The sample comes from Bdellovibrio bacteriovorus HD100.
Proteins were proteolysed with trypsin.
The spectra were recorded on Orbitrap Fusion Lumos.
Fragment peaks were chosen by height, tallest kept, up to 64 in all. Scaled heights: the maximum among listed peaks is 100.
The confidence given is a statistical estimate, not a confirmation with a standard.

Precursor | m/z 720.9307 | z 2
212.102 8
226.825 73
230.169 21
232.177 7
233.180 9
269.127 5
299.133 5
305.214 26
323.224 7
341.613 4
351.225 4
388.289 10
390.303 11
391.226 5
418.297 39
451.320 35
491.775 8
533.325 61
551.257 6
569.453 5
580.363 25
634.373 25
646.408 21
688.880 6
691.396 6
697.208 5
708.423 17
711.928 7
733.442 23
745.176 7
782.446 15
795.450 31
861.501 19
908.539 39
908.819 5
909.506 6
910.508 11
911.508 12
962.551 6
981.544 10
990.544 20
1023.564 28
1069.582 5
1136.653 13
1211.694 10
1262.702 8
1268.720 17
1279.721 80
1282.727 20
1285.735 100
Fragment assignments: 305.21 is cleaved tag, 390.30 is a1, 418.30 is b1, 451.32 is y1, 533.33 is b2, 580.36 is y2, 646.41 is b3, 691.40 is y3-NH3, 708.42 is y3, 711.93 is prec-H2O^2+, 733.44 is b4, 795.45 is y4, 861.50 is b5, 908.54 is y5, 962.55 is a6, 990.54 is b6, 1023.56 is y6
ID: [+304.2071]-LDLSQEK[+304.2071] (prob. 99%)
PTMs: a TMTpro tag on the N-terminus and a TMTpro tag on K7
Formula: C51[13C]14H111N11[15N]4O20
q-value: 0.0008
Organism: Bdellovibrio bacteriovorus